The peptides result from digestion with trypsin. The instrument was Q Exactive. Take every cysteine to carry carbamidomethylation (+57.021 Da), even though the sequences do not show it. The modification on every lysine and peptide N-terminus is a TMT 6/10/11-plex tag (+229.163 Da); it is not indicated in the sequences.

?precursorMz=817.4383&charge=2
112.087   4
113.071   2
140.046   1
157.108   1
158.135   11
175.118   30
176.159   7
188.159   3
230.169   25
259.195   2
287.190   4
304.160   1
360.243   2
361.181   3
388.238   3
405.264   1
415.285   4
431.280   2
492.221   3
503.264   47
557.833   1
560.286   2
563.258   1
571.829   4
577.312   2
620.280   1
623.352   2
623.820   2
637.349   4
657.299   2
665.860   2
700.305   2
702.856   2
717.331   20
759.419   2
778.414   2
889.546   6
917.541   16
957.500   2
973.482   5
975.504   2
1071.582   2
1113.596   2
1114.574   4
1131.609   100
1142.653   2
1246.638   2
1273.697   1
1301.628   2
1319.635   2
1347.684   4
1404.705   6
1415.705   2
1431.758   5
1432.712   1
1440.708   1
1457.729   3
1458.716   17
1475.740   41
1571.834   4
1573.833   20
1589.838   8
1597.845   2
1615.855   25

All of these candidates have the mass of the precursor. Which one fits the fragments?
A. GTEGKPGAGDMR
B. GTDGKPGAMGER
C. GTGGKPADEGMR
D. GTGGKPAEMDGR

Selected: B, GTDGKPGAMGER. Matched b and y ions stand at 6 for A, 21 for B, 9 for C and 6 for D.

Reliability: 0.99
Identified fragments: 1131.61: y(9)+; 503.26: b(3)+; 175.12: y(1)+; 230.17: intact tag; 717.33: y(7)+; 917.54: b(5)+; 889.55: a(5)+; 1114.57: y(9)-NH3+; 415.29: int. GK; 637.35: b(9)++; 571.83: b(8)++; 287.19: b(1)+; 1347.68: y(11)+; 112.09: R-NH3 immonium; 361.18: y(3)+; 492.22: y(4)+; 388.24: b(2)+; 623.82: y(10)++; 1246.64: y(10)+; 700.31: y(7)-NH3+; 665.86: b(10)++; 360.24: a(2)+; 1142.65: b(8)+; 1113.60: y(9)-H2O+; 560.29: b(4)+; 259.20: a(1)+; 563.26: y(5)+; 157.11: y(1)-H2O+; 1273.70: b(9)+; 620.28: y(6)+; 304.16: y(2)+